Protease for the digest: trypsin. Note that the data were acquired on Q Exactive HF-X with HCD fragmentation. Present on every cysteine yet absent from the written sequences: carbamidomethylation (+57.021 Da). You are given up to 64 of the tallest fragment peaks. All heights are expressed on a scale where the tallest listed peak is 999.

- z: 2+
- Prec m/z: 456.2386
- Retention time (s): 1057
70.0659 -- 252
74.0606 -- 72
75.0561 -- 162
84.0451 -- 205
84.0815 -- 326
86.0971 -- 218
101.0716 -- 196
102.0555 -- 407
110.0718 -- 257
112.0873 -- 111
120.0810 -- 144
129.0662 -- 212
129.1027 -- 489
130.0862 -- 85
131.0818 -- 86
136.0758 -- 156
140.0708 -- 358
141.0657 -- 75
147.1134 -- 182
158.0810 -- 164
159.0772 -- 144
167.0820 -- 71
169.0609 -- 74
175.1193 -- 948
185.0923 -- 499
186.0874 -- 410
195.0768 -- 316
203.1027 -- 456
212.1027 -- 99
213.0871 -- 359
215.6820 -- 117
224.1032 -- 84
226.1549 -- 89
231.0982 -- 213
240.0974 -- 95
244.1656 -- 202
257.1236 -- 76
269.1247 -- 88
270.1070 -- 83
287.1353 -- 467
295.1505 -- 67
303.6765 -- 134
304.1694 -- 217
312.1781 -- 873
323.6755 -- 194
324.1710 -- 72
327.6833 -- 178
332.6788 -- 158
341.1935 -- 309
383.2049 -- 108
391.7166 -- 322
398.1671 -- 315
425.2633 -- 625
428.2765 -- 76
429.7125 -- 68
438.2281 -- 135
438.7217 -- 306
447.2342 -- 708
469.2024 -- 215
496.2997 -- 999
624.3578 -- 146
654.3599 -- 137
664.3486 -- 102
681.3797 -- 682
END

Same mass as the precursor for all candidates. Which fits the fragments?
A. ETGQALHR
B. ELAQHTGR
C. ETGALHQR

Chosen: A (ETGQALHR). The counts of b and y ions that match are 9 for A, 2 for B and 6 for C.

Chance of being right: 0.99
Annotation:
74.0606: imm T
84.0451: imm E-H2O
86.0971: imm L/I
101.0716: imm Q
102.0555: a1+
110.0718: imm H
112.0873: imm R-NH3
131.0818: int(TG-CO)
141.0657: int(TG-H2O)
159.0772: int(TG)
175.1193: y1+
186.0874: int(GQ)
203.1027: a2+
213.0871: b2-H2O+
231.0982: b2+
257.1236: int(GQA)
269.1247: int(TGQ-H2O)
270.1070: b3-H2O+
287.1353: int(TGQ)
295.1505: y2-NH3+
304.1694: y5-NH3++
312.1781: y2+
332.6788: y6-NH3++
341.1935: y6++
383.2049: y7-NH3++
391.7166: y7++
398.1671: b4-H2O+
425.2633: y3+
447.2342: prec-H2O++
469.2024: b5-H2O+
496.2997: y4+
624.3578: y5+
664.3486: y6-NH3+
681.3797: y6+